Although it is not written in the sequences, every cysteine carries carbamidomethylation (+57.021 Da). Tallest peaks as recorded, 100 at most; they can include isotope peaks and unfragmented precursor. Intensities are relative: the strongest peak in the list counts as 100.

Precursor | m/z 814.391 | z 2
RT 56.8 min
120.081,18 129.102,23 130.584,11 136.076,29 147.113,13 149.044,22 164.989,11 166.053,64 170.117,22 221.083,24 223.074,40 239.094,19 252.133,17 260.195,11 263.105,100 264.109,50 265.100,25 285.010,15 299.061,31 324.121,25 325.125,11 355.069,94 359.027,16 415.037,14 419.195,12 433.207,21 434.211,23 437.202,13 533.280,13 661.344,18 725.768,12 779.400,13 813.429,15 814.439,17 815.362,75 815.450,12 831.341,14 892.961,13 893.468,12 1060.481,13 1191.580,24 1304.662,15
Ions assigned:
| m/z | ion |
|---|---|
| 166.05 | y1 |
| 223.07 | y2 |
| 324.12 | y3 |
| 325.13 | y3 M+1 |
| 419.20 | y4-H2O |
| 437.20 | y4 |
| 533.28 | b5 |
| 661.34 | b6 |
| 1060.48 | b11-H2O |
| 1191.58 | b12 |
| 1304.66 | b13 |
Suggested sequence: IGPQHQAGSDSLLTGM[+15.9949] - 90%
Molecular formula: C67H110N20O25S | Bonds covered: 6 of 15 | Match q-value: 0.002 | Protein match: CCR4-NOT transcription complex subunit 7 (CNOT7, Q9UIV1) | Position in protein: 221-236 | Protein's organism: Homo sapiens | Cleavage: one end was not made by the enzyme | Residues whose order the peaks leave open: I1-H5, A7-L12

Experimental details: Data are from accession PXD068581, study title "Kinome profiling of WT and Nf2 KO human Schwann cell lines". The sample is from Homo sapiens. Experimental condition: strain: hTERT ipn02.3 2lambda Schwann cell line; material: cultured Schwann cells; genotype: NF2 knockout; clone: NF2 knockout clone 3; medium: DMEM with 10% fetal bovine serum; extract: multiplexed kinase inhibitor bead (MIB) enrichment. The sample was digested using trypsin. Instrument = Q Exactive HF; fragmentation = HCD.